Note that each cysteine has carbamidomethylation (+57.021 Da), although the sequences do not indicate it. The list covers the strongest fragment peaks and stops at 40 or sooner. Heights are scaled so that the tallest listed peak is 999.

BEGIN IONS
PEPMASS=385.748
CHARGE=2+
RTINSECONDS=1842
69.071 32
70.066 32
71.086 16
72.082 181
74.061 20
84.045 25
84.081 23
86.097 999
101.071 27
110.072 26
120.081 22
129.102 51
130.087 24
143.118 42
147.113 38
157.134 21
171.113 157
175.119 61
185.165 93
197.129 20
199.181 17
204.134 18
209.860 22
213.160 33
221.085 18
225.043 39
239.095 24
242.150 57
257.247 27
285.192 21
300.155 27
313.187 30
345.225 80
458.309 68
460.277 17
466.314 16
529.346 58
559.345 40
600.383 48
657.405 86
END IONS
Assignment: GLALLQR (40%) or VAAQLIR (20%)
More than one peptide fits the precursor and some of the fragments.
Measured neutral mass: 769.481 Da
Peak identities, taking the likeliest candidate:
- immonium Q-NH3, 84.045
- immonium L/I, 86.097
- immonium Q, 101.071
- a2, 143.118
- b2, 171.113
- y1, 175.119
- b3, 242.150
- y4, 529.346
- y5, 600.383

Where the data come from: Species sampled: Cupriavidus necator H16. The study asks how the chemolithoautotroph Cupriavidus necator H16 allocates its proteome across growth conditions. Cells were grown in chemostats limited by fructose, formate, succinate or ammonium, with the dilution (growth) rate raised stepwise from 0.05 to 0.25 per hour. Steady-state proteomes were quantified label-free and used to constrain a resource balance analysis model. Digestion enzyme: trypsin. The spectra come from Q Exactive HF, and fragmentation was by HCD.